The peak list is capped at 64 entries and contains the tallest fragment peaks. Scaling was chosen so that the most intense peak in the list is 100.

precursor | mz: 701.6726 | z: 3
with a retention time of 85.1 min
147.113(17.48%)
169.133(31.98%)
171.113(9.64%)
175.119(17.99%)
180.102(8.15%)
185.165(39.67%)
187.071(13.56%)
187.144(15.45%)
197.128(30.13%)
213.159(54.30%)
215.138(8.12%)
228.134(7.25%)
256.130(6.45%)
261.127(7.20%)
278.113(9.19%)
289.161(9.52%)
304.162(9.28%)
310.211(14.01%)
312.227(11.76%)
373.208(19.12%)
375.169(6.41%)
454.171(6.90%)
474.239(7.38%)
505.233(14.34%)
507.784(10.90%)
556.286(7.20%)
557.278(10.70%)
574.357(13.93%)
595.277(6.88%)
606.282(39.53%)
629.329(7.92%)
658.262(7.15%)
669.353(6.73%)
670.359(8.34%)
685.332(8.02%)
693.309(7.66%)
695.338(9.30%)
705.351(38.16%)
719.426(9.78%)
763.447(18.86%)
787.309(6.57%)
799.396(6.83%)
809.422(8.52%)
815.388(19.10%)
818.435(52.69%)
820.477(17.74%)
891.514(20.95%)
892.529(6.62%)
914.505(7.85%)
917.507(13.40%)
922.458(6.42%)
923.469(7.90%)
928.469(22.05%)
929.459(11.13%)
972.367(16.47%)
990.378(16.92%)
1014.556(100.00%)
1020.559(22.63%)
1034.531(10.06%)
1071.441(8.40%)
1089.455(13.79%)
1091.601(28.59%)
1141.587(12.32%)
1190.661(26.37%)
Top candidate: QMAGTEGEGEVPVLVTSENR, 99%
Mods: none
Chemical formula: C86H143N25O34S
Intensity explained: 38%
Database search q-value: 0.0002
From protein: Ankyrin-2 (Ank2, Q8C8R3)
Observed mass: 2101.996 Da
Annotation: 175.119 y1, 289.161 y2, 505.233 y4, 606.282 y5, 705.351 y6, 818.435 y7, 917.507 y8, 1014.556 y9, 507.784 y9^2+, 922.458 y18^2+, 990.378 b10, 1089.455 b11, 799.396 y15-NH3^2+, 658.262 b7-NH3, 972.367 b10-H2O, 1071.441 b11-H2O, 310.211 int(PVL), 312.227 int(VLV)

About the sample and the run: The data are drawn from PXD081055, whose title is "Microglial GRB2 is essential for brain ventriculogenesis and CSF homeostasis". The sample under study is from Mus musculus. The study asks how loss of the adaptor protein GRB2 in microglia affects brain development and cerebrospinal fluid homeostasis. Whole brains from control (Grb2 fl/fl) mice and hydrocephalic mice with microglia-specific Grb2 deletion (Cx3cr1-Cre Grb2 fl/fl) were compared by label-free proteomics. Recorded for this sample: material: whole brain; genotype: microglia-specific Grb2 knockout (Cx3cr1-Cre Grb2 fl/fl); health: hydrocephalus. The enzyme used for digestion was trypsin. The instrument in this experiment was Q Exactive Plus; ions were fragmented by HCD.